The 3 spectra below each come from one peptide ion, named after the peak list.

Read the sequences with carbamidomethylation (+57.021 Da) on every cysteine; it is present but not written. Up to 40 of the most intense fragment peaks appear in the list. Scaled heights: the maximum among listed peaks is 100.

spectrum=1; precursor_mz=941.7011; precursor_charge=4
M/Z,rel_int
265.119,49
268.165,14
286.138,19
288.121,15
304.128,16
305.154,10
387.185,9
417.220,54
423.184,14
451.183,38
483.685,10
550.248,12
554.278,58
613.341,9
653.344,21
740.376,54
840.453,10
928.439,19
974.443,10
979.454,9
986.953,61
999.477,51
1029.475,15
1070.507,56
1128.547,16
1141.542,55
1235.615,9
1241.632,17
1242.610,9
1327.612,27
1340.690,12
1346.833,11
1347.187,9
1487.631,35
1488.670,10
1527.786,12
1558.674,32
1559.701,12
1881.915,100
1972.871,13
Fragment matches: y4 at 417.220 | y5 at 554.278 | y6 at 653.344 | y7 at 740.376 | y9 at 999.477 | y10 at 1070.507 | y11 at 1141.542 | y13 at 1327.612 | y14 at 1487.631 | y15 at 1558.674 | y19 at 1972.871 | y19++ at 986.953 | b2 at 265.119 | b4 at 451.183 | b5 at 550.248 | b3-H2O at 304.128 | a4 at 423.184 | internal PGL at 268.165 | internal GEV at 286.138 | internal TGEV at 387.185
Ranked matches: {"YTGEVLTVDEAGNDKVVPGLFACGEAACVSVHGANR isolated at M+1": "very likely, 85%"}
Intensity explained: 68%
Bond coverage: 14 of 35

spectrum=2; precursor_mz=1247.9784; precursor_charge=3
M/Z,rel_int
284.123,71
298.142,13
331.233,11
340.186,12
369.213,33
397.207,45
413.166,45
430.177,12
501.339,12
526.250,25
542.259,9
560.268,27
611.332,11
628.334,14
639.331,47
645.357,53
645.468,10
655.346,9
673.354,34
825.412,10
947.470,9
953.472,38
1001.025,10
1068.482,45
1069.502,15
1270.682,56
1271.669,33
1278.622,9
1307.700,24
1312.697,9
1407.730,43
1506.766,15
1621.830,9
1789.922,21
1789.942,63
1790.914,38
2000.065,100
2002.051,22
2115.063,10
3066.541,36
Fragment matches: y3 at 331.233 | y5 at 501.339 | y9 at 947.470 | y12 at 1270.682 | y13 at 1407.730 | y15 at 1621.830 | y17 at 1789.942 | y19 at 2000.065 | y20 at 2115.063 | y23++ at 1271.669 | b5 at 560.268 | b6 at 673.354 | b5-H2O at 542.259 | b6-H2O at 655.346 | a6 at 645.357 | internal GPE at 284.123 | internal PAE at 298.142 | internal PEI at 340.186 | internal LGPE at 397.207 | internal PAED at 413.166 | internal PAEDL at 526.250 | internal PAEDLL at 639.331
Ranked matches: {"YLGPEIPAEDLLWQDPIPAVDHPLIDESDVAALK isolated at M+2": "very likely, 90%"}
Intensity explained: 66%
Bond coverage: 12 of 33

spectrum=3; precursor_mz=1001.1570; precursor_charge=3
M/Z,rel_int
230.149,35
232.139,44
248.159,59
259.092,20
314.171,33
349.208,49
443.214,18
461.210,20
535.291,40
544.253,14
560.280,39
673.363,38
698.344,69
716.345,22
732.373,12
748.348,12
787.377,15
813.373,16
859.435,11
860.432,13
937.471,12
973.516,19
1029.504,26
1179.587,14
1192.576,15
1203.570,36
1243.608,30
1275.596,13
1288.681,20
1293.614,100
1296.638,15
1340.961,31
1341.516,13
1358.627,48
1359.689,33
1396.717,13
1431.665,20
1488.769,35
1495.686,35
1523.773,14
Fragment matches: y2 at 248.159 | y3 at 349.208 | y4 at 535.291 | y5 at 698.344 | y6 at 813.373 | y10 at 1243.608 | y11 at 1358.627 | y12 at 1495.686 | y12++ at 748.348 | b3 at 314.171 | b4 at 443.214 | b5 at 544.253 | b7 at 787.377 | b9 at 1029.504 | b10 at 1192.576 | b11 at 1293.614 | y2-H2O at 230.149 | y12-CH4SO++ at 716.345 | b11-H2O at 1275.596 | b13-NH3 at 1488.769 | internal EE at 259.092
Ranked matches: {"ALEETKDLEYTIVHN[Deamidated]GM[Oxidation]LLDYWTTK isolated at M+1": "very likely, 90%"}
Intensity explained: 63%
Bond coverage: 15 of 24

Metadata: Taxonomy: Verticillium dahliae JR2. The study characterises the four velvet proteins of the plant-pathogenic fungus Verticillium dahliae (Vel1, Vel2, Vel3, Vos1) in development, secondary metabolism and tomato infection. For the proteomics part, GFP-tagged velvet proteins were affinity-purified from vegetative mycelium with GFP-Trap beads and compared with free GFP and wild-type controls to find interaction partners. Mycelium grown 72 h in potato dextrose medium; lysate GFP-Trap pull-down, glycine elution, chloroform-methanol precipitation, RapiGest, trypsin digestion, StageTip cleanup; nanoLC on PepMap C18 50 cm column, Q Exactive HF, HCD, label-free quantification. Proteolytic enzyme: trypsin. The spectra were recorded on Q Exactive HF. Fragments with a clear isotope pattern were recalculated as singly charged ions.